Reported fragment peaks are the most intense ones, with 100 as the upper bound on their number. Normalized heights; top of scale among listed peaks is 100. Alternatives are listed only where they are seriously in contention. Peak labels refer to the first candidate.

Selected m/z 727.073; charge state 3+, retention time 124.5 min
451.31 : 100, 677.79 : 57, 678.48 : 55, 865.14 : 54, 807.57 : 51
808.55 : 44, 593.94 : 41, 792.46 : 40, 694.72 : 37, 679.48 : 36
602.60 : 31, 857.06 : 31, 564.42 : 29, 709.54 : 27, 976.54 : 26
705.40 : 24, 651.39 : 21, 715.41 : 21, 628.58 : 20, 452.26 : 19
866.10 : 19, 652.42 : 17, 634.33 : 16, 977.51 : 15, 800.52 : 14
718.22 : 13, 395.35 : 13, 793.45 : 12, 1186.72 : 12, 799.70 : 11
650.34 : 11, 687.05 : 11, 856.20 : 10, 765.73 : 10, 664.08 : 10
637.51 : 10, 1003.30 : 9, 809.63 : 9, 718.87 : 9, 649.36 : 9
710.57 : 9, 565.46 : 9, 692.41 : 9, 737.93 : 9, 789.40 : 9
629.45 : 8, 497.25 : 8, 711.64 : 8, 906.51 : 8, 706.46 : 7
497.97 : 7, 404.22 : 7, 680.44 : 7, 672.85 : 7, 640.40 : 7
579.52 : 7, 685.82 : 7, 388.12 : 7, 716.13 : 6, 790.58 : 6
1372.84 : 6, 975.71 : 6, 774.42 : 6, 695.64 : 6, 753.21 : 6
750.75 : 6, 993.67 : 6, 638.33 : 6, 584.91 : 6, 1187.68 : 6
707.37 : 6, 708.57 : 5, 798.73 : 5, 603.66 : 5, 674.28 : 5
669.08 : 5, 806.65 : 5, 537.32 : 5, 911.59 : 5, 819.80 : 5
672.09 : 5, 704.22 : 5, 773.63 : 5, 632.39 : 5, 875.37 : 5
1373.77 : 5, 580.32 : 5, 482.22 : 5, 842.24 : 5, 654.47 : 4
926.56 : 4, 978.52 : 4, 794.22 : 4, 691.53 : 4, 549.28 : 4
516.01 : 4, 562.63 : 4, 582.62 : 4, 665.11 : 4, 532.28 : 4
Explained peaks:
- y1, 451.31
- y2, 564.42
- y3, 679.48
- y4, 807.57
- y5, 906.51
- y6, 993.67
- y8^2+, 602.60
- y10^2+, 694.72
- y11^2+, 737.93
- y12^2+, 773.63
- b3, 634.33
- b4, 705.40
- b5, 792.46
- b7, 976.54
- b8^2+, 537.32
- b9^2+, 593.94
- b11, 1372.84
- b11^2+, 687.05
- b14^2+, 865.14
- y6-H2O, 975.71
- b5-H2O, 774.42
- b10-H2O^2+, 628.58
- b14-H2O^2+, 856.20
- b9 or y8-NH3, 1186.72
- y1 isotope, 452.26
- y2 isotope, 565.46
- y3 isotope, 680.44
- b4 isotope, 706.46
- b5 isotope, 793.45
- b7 isotope, 977.51
- b11 isotope, 1373.77
First choice: [+304.2071]-DVDASPSPLSVQDLK[+304.2071]
Reliability: firm
Competing matches: n/a
Mods: a TMTpro tag on the N-terminus and a TMTpro tag on K15
Formula: C83[13C]14H161N19[15N]4O32
Theoretical neutral mass: 2178.2029 Da
Matched intensity: 49%
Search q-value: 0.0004
Observed mass: 2178.197 Da
Residues whose order the peaks leave open: D1-D3, P6-S7

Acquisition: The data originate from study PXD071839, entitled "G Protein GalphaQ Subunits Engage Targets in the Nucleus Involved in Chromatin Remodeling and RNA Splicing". Biological source: Homo sapiens. Recorded for this sample: strain: HEK293A; material: cells; extract: streptavidin pulldown of biotinylated proteins; multiplexed conditions: Galphaq(Q209L)-TurboID, Galphaq(wild type)-TurboID, TurboID-CaaX control. The digestion used trypsin. Data were collected with CID fragmentation on Orbitrap Fusion. Fragments were measured at unit resolution, so match them within 0.5 m/z.